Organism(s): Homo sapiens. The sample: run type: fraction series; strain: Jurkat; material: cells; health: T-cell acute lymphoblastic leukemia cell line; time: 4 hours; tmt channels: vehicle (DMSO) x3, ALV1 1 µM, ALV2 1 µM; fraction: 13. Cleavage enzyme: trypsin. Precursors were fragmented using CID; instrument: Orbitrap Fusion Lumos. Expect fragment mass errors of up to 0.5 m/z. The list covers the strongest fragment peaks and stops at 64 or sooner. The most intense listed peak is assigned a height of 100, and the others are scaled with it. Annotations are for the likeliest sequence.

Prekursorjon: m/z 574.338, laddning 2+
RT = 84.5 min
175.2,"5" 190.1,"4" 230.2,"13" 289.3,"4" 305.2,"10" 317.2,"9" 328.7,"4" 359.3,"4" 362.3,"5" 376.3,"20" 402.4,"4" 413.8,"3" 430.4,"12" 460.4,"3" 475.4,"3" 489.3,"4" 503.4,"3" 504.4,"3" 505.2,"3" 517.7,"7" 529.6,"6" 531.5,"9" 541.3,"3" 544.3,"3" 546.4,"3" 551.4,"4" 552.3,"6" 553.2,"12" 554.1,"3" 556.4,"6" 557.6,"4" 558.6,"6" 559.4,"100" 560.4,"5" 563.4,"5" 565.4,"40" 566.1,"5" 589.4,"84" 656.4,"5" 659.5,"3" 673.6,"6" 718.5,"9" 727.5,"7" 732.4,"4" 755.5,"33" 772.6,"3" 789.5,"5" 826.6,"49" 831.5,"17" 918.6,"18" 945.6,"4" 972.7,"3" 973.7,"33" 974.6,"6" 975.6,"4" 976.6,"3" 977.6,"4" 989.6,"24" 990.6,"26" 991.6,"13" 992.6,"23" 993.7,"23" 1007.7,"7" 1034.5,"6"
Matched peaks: y1 at 175.2, a1 at 289.3, y2-NH3 at 305.2, b1 at 317.2, y3-NH3 at 376.3, a2 at 402.4, b2 at 430.4, a3 at 531.5, b3-H2O at 541.3, b3 at 559.4, b3 M+1 at 560.4, precursor-H2O++ at 565.4, y5 at 589.4, b4 at 656.4, y6 at 718.5, a5 at 727.5, b5 at 755.5, b6 at 826.6, y7 at 831.5, b7 at 973.7, b7 M+1 at 974.6
Putative peptide: (tmt)-SLEPVAFR (confident, 99%)
Modified residues: a TMT 6/10/11-plex tag on the N-terminus | Elemental formula: C50[13C]4H87N12[15N]O14 | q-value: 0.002 | Species: Homo sapiens | Peptide ends: one end was not made by the enzyme